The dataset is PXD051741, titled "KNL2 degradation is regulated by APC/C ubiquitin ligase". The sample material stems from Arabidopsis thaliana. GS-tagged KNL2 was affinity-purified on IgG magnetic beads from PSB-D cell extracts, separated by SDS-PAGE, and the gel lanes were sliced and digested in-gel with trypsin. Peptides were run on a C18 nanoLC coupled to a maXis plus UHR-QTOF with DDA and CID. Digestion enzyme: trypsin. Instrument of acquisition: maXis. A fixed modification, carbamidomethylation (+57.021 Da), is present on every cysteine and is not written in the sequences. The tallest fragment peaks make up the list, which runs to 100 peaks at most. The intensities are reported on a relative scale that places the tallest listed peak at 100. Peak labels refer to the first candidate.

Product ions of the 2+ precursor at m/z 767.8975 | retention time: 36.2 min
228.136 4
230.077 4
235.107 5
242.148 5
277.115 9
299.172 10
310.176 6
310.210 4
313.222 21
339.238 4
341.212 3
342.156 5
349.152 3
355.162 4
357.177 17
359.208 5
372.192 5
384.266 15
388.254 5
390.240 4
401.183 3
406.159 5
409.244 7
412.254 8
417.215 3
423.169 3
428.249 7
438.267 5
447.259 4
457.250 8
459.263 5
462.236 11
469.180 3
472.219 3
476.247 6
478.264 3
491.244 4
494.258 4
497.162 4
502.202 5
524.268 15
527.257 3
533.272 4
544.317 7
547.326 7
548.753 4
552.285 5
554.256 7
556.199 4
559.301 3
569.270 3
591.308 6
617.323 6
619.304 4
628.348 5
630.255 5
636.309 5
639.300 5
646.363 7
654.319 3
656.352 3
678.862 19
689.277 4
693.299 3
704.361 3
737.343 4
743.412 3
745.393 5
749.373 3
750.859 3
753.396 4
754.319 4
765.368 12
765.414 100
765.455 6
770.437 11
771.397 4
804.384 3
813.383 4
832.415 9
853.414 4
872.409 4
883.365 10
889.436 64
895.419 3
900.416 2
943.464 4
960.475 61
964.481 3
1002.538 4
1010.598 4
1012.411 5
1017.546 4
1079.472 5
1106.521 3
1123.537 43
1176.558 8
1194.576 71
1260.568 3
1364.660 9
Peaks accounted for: 1194.58 -> y11, 889.44 -> y8, 960.48 -> y9, 1123.54 -> y10, 313.22 -> a4, 357.18 -> internal-DQI, 832.42 -> y7, 1364.66 -> y13, 1176.56 -> y11-H2O, 412.25 -> b5, 646.36 -> b7, 617.32 -> y5, 745.39 -> y6, 628.35 -> b7-H2O, 388.25 -> y3, 242.15 -> internal-GIA, 872.41 -> y8-NH3, 228.14 -> b3, 1106.52 -> y10-NH3, 341.21 -> b4, 472.22 -> y9-NH3 2+
Putative peptide: GLGIAYAGSQNDQIK - 0.99
Modified residues: none
Chemical formula: C66H107N19O23
Monoisotopic mass: 1533.7787 Da
Error: +1.1 ppm
Share of listed intensity explained: 42%
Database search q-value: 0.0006
Cleavage: one end was not made by the enzyme